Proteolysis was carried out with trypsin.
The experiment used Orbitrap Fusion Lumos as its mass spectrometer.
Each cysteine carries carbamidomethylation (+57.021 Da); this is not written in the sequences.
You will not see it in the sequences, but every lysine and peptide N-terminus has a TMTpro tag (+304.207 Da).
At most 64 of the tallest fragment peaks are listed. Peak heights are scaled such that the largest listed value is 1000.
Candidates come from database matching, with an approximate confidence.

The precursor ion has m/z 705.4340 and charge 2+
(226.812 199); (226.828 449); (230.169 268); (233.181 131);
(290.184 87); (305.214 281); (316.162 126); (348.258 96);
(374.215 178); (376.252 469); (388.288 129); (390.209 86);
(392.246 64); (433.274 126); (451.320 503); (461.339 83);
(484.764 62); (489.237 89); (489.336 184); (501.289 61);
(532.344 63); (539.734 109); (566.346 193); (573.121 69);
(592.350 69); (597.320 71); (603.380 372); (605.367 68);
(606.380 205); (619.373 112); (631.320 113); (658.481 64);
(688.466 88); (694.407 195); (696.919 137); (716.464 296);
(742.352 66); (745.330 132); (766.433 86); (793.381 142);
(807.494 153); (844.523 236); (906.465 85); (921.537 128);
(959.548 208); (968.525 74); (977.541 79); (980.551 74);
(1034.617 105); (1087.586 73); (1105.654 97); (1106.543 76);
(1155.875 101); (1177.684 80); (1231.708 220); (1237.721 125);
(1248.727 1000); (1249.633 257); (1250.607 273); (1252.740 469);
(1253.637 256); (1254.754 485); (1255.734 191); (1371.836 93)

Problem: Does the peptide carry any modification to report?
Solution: No modifications to list.

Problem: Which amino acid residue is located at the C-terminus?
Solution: K, lysine.

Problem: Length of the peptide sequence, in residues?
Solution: 7 residues long.

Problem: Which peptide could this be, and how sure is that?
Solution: ALNLQDK - 0.99

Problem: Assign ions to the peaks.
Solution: y1 +K (451.320), y2 +D (566.346), y3 +Q (694.407), y4 +L (807.494), y5 +N (921.537), y6 +L (1034.617), b1 +A (376.252), b2 +L (489.336), b3 +N (603.380), b4 +L (716.464), b5 +Q (844.523), b6 +D (959.548), a1 (348.258), a2 (461.339), a4 (688.466), p-NH3^2+ (696.919), tag ion (305.214)